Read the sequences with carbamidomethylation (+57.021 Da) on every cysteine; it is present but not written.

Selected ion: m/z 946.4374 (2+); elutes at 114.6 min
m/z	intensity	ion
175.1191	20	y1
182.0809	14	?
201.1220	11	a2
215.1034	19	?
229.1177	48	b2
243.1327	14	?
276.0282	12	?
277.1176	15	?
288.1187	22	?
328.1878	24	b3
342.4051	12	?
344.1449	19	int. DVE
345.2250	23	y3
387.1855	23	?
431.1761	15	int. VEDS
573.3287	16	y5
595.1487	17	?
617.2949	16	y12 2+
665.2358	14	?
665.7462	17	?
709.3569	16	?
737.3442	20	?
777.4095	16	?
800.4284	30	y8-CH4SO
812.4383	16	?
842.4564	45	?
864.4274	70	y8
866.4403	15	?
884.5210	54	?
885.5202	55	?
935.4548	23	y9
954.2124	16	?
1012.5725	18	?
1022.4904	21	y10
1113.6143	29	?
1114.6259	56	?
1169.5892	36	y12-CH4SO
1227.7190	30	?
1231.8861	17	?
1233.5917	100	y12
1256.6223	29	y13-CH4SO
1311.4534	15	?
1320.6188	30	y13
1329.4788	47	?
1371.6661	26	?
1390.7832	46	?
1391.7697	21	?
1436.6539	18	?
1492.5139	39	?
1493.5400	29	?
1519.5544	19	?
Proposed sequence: LDVEDSPNSAGSM[Oxidation]IDAVR
Posterior probability: 99%
Elemental formula: C76H126N22O32S
Calculated mass: 1890.8629 Da
Error: -1.4 ppm
Backbone bonds with an ion: 10 of 17
Source protein: Myo-inositol-1-phosphate synthase GAPDH-like domain-containing protein (aq_1763, O67641)
Position in protein: 299-316
Species: Aquifex aeolicus
Precursor neutral mass: 1890.860 Da
Residues the ladder does not order: L1-D2, E4-D5, P7-N8, G11-M13, I14-D15, A16-V17
Likely also present: ASEVLYITQPAVTQQIK, 2+, precursor 945.02. Ions: b3 at 288.1187 | b4 at 387.1855 | y8 at 884.5210 | y9 at 1012.5725

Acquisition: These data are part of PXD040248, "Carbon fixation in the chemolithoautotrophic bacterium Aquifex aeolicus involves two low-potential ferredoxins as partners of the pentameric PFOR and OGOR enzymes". The biological material was derived from Aquifex aeolicus. Conditions of this sample: strain: VF5; material: cells; medium: SME mineral medium with thiosulfate under H2/CO2; time: late exponential phase; extract: total protein extract (5% SDS), S-Trap digestion. Digestion was done with trypsin. Data were collected with HCD fragmentation on Q Exactive.